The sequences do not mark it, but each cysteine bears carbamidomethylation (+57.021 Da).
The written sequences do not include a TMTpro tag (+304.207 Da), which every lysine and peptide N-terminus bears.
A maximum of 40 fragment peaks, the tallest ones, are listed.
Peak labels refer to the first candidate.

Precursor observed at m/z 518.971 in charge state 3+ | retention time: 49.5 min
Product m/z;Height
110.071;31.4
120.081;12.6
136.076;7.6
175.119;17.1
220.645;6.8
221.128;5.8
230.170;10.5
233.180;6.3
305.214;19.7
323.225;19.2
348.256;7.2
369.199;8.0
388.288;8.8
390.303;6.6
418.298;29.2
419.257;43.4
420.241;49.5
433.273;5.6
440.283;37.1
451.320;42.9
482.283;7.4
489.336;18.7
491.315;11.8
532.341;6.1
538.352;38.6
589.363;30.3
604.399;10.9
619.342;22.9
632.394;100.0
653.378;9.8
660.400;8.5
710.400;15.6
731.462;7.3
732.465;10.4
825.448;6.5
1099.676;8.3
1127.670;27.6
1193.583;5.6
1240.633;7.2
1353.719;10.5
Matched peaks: 451.320: y1 +K, 538.352: y2 +S, 653.378: y3 +D, 710.400: y4 +G, 420.241: b1 +D, 632.394: b3 +VL, 731.462: b4 +V, 491.315: a2, 604.399: a3, 305.214: whole tag
Peptide call: DVLVNGDSK [99%]
PTMs: only the fixed ones
Elemental formula: C55[13C]14H117N13[15N]4O22
Share of listed intensity explained: 41%
Backbone bonds with an ion: 7 of 8
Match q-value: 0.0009
Source protein: Serine/threonine-protein kinase MRCK alpha (Cdc42bpa, O54874)
Protein's organism: Rattus norvegicus
Residues the ladder does not order: V2-L3

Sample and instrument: Species sampled: Rattus norvegicus. The sample: material: hippocampus; time: aged (70 weeks old at start); tmt mix: ethanol gavage and water gavage rats; fraction: 23. The protein sample was treated with trypsin for digestion. These spectra were measured on Q Exactive HF.